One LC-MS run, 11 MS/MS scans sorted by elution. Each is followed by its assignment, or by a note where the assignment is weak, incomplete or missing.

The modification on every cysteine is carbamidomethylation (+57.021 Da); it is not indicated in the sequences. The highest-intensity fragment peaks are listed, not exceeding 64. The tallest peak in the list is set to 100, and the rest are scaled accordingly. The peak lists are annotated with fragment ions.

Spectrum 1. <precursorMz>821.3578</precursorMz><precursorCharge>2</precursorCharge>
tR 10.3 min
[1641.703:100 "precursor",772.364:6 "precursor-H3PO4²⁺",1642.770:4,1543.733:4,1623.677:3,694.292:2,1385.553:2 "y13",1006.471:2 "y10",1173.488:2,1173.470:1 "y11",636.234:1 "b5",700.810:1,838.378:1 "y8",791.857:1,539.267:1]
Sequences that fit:
1) KQPDS(+79.97)PAGSTTSEEK [fairly high, 90%]

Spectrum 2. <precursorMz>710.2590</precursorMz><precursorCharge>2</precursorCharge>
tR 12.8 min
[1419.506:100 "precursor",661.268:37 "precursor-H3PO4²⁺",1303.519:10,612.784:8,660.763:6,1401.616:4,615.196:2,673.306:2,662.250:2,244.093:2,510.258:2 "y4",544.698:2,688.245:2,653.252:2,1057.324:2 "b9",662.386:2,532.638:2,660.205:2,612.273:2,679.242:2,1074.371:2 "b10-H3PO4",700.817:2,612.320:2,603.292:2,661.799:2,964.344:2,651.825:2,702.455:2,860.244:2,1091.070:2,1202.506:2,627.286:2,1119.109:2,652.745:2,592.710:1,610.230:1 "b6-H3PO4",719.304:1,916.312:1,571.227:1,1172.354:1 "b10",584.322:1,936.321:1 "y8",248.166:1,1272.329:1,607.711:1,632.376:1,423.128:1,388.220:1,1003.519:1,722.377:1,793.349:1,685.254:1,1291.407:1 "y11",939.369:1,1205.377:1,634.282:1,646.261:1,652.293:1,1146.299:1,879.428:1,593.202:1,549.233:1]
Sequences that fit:
1) KS(+79.97)STS(+79.97)GSDFDTK [very low, 25%]
2) KS(+79.97)STSGS(+79.97)DFDTK [very low, 25%]
3) KSS(+79.97)TSGS(+79.97)DFDTK [very low, 10%]
4) KSS(+79.97)TS(+79.97)GSDFDTK [very low, 10%]
5) something unlisted [very low, 30%]
These differ only in where the modification sits.

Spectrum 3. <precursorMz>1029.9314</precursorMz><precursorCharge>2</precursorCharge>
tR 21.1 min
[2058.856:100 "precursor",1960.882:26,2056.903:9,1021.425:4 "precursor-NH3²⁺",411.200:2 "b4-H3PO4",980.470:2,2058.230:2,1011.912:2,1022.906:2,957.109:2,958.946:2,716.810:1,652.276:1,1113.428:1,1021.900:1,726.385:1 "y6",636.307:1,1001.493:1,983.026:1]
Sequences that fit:
1) S(+79.97)QVNGEAGSYEMTNQHVK [very low, 25%]
2) SQVNGEAGSY(+79.97)EMTNQHVK [very low, 20%]
3) SQVNGEAGS(+79.97)YEMTNQHVK [very low, 10%]
4) something unlisted [low, 45%]
These differ only in where the modification sits.

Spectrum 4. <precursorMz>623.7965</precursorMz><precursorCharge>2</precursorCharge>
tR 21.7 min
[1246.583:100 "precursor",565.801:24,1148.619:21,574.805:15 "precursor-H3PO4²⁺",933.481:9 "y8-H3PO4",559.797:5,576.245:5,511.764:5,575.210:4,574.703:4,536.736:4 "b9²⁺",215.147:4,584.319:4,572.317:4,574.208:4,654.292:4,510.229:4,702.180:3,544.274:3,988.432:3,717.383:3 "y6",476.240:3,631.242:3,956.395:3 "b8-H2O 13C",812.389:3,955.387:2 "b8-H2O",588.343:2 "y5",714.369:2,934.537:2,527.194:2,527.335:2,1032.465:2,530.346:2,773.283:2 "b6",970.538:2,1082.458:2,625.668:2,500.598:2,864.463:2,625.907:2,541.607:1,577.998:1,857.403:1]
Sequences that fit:
1) KSS(+79.97)FENTVVR [medium, 70%]
2) KS(+79.97)SFENTVVR [very low, 25%]
These differ only in where the modification sits.

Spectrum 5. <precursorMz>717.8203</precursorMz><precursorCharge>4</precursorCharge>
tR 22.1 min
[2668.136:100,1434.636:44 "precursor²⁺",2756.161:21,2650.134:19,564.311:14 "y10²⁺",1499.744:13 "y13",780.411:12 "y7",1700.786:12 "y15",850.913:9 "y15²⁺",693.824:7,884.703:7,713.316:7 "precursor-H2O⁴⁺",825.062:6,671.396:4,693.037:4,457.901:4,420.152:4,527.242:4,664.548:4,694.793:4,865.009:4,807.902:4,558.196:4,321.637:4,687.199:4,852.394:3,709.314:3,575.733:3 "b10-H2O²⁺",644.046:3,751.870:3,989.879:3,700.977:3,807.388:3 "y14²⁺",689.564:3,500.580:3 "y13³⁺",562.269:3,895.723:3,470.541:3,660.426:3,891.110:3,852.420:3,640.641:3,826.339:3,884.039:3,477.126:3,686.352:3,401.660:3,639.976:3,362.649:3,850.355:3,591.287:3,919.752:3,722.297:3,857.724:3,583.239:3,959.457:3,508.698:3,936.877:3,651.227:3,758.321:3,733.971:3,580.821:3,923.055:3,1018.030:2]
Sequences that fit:
1) LS(+79.97)PERSSDSESNENEPHLPHGVSQR [very low, 25%]
2) LSPERSS(+79.97)DSESNENEPHLPHGVSQR [very low, 15%]
3) LSPERS(+79.97)SDSESNENEPHLPHGVSQR [very low, 10%]
4) LSPERSSDS(+79.97)ESNENEPHLPHGVSQR [very low, 10%]
5) something unlisted [low, 40%]
These differ only in where the modification sits.

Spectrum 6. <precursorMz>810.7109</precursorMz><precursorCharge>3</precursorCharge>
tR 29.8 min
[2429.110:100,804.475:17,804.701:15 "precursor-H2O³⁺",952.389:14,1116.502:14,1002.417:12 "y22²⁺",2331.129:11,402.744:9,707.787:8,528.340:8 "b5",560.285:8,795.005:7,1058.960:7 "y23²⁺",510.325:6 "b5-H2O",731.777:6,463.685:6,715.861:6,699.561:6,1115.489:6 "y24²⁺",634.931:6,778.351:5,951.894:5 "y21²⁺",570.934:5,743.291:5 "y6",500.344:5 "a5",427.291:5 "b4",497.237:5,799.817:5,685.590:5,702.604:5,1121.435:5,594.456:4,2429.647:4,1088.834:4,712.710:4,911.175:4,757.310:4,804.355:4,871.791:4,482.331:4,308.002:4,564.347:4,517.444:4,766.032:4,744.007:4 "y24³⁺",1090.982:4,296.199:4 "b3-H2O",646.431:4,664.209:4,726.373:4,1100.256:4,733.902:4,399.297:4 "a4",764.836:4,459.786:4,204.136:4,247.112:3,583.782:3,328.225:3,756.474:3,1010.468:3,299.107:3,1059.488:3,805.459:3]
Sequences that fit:
1) VTLLTPAGATGSGGGTSGDSS(+79.97)KGEDK [very low, 35%]
2) VTLLTPAGATGSGGGTSGDS(+79.97)SKGEDK [very low, 10%]
3) VTLLTPAGATGSGGGTS(+79.97)GDSSKGEDK [very low, 5%]
4) something unlisted [low, 50%]
These differ only in where the modification sits.

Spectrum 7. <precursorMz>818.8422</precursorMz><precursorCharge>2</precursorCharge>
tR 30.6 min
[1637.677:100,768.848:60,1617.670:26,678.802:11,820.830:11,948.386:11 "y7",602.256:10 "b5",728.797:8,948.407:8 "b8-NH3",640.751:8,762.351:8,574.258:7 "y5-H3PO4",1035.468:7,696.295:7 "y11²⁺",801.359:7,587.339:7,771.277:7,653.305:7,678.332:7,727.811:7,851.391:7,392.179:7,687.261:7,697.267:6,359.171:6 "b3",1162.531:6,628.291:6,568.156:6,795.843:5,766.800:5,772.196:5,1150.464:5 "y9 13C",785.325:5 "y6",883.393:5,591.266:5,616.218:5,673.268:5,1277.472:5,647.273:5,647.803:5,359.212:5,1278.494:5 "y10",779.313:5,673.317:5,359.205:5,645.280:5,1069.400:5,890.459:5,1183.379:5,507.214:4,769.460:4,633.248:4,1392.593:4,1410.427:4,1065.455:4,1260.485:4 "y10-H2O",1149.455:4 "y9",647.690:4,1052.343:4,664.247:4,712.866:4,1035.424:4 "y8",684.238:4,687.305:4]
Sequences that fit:
1) NMIENSYLS(+79.97)DNTR [low, 50%]
2) NMIENSYLSDNT(+79.97)R [very low, 35%]
3) something unlisted [very low, 15%]
These differ only in where the modification sits.

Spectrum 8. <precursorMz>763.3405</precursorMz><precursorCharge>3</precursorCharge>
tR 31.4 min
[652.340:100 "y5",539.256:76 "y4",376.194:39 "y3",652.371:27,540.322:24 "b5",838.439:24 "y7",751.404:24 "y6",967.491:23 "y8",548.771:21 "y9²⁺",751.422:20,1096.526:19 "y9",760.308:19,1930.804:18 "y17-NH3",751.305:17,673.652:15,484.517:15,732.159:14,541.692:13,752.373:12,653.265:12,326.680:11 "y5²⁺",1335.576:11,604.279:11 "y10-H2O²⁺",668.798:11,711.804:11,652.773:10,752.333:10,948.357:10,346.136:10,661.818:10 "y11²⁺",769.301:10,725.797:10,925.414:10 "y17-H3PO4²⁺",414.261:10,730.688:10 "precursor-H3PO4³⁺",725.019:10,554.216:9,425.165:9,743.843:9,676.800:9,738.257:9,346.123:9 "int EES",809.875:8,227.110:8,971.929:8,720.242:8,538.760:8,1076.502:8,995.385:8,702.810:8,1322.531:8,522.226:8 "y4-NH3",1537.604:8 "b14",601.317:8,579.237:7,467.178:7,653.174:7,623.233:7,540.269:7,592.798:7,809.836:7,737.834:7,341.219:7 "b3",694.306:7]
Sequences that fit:
1) VLQAQGSS(+79.97)DPEEESVLYSNR [medium, 65%]
2) VLQAQGS(+79.97)SDPEEESVLYSNR [very low, 35%]
These differ only in where the modification sits.

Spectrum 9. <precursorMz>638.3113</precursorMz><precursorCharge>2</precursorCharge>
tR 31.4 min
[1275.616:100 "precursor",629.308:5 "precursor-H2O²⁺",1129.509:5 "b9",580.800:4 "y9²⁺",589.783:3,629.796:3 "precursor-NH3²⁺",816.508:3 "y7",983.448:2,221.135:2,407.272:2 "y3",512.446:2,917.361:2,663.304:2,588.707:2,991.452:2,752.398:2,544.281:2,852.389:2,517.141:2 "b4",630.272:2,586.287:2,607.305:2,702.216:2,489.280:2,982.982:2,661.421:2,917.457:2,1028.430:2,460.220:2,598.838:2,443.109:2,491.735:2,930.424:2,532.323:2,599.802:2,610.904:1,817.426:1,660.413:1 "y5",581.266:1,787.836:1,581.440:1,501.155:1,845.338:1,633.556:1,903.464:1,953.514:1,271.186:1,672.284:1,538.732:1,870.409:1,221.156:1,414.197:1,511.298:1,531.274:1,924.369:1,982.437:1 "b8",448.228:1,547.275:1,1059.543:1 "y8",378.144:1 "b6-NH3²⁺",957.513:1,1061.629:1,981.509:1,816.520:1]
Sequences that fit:
1) DTY(+79.97)GVRPLFK [fairly high, 90%]

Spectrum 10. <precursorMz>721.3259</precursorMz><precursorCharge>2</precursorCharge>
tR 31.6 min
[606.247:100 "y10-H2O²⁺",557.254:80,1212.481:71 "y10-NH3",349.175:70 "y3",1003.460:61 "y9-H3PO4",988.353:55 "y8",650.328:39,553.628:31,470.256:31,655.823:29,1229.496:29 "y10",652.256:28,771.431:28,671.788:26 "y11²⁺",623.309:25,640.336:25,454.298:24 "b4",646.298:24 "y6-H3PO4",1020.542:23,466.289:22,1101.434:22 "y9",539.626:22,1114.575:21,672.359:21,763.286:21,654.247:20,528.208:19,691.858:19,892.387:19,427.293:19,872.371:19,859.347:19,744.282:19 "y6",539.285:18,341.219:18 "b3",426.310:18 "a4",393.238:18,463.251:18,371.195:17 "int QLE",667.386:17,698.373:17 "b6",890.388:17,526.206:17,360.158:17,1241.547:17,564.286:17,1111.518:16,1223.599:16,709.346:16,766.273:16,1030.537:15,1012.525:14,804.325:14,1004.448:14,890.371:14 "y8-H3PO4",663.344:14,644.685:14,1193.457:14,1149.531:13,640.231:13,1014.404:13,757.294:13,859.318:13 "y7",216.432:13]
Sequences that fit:
1) VLQLEDDS(+79.97)LDSK [low, 60%]
2) VLQLEDDSLDS(+79.97)K [very low, 35%]
These differ only in where the modification sits.

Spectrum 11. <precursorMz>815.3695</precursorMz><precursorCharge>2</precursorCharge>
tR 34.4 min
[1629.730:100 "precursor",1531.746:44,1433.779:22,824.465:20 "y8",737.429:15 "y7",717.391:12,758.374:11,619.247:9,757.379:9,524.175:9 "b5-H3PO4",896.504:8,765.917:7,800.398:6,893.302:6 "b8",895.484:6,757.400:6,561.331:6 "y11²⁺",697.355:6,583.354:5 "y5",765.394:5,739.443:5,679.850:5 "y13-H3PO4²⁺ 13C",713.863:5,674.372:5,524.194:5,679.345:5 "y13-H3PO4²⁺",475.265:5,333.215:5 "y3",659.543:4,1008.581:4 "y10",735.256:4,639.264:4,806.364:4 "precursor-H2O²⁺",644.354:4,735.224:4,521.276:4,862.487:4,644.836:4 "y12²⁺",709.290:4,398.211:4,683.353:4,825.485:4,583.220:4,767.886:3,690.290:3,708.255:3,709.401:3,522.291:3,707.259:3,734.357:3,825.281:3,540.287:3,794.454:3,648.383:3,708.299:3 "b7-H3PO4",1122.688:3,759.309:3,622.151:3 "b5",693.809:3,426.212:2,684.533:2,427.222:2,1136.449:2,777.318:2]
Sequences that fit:
1) SSS(+79.97)S(+79.97)LLASPGHISVK [medium, 80%]
2) S(+79.97)SSS(+79.97)LLASPGHISVK [very low, 10%]
These differ only in where the modification sits.

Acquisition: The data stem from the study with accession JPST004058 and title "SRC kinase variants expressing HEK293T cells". Sample: Homo sapiens. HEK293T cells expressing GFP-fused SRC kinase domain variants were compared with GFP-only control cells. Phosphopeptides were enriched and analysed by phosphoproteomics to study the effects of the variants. Sample details: strain: HEK293T; material: cell lysate; extract: TiO2 phosphopeptide enrichment. Digested with trypsin.